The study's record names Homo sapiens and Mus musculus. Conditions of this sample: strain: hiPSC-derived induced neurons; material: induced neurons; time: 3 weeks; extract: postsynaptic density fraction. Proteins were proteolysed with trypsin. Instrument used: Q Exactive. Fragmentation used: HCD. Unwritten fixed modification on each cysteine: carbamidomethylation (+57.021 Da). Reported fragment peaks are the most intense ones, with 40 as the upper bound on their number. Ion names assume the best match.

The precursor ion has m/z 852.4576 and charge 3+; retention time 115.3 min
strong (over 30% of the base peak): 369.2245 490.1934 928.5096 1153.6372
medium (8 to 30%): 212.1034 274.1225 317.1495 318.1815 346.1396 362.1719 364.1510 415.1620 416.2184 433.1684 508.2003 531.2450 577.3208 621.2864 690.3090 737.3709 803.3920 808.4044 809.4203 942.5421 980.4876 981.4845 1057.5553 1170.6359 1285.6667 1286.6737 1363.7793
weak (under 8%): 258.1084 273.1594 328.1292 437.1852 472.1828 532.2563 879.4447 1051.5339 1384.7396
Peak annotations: 369.2245 is y3 +PPR, 942.5421 is y8, 1153.6372 is y10 +PN, 577.3208 is y10++, 1363.7793 is y12 +PL, 364.1510 is b3 +(+27.99)-FST, 508.2003 is b5 +SG, 621.2864 is b6 +L, 346.1396 is b3-H2O, 433.1684 is b4-H2O, 490.1934 is b5-H2O, 690.3090 is b7-H2O, 803.3920 is b8-H2O, 212.1034 is int NP
Top candidate: (+27.99)-FSTSGLSISGLNPLPNPSYLLPPR, probability 35%
Observed mass: 2554.351 Da